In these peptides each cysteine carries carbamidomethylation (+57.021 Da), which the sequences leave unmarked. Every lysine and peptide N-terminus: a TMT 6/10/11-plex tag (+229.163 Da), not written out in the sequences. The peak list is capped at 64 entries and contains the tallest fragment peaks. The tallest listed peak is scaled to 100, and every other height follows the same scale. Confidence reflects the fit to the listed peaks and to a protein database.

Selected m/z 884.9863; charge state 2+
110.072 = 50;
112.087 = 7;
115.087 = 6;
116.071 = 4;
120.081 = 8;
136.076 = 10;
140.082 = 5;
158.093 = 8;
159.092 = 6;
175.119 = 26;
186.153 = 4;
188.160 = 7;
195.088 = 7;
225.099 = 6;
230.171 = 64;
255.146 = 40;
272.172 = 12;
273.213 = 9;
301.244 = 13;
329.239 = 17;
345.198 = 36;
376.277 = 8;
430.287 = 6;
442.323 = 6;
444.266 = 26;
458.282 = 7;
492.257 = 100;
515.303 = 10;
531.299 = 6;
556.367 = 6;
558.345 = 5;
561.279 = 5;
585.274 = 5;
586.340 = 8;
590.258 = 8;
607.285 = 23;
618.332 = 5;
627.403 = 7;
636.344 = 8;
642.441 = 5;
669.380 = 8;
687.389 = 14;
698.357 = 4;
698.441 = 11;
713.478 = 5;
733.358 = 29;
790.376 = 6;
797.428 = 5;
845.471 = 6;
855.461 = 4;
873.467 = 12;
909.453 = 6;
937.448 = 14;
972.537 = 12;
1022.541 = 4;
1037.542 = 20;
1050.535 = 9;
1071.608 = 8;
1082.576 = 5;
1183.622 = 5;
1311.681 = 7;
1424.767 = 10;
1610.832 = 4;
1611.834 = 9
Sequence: DLGATWVVLGHSER (99%)
Order not fixed by the main ion series: G10-E13
Identified fragments:
m/z 230.171: whole tag
m/z 110.072: immonium H
m/z 345.198: b1
m/z 175.119: y1
m/z 687.389: b5
m/z 873.467: b6
m/z 972.537: b7
m/z 515.303: b3
m/z 1424.767: y13
m/z 158.093: y1-17
m/z 586.340: b4
m/z 1071.608: b8
m/z 669.380: b5-18
m/z 458.282: b2
m/z 112.087: immonium R-17
m/z 1311.681: y12
m/z 159.092: immonium W
m/z 430.287: a2
m/z 845.471: a6
m/z 797.428: y7
m/z 1082.576: y9
m/z 585.274: y5
m/z 1183.622: y10
m/z 558.345: a4
m/z 855.461: b6-18
m/z 698.357: y6

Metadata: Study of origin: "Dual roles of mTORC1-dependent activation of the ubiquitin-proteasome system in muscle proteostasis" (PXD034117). Species sampled: Mus musculus. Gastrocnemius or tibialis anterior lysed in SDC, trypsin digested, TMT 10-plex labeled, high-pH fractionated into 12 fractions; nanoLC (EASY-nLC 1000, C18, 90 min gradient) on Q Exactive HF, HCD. The sample: material: skeletal muscle. Cleaved with trypsin. Spectra were acquired on Q Exactive HF.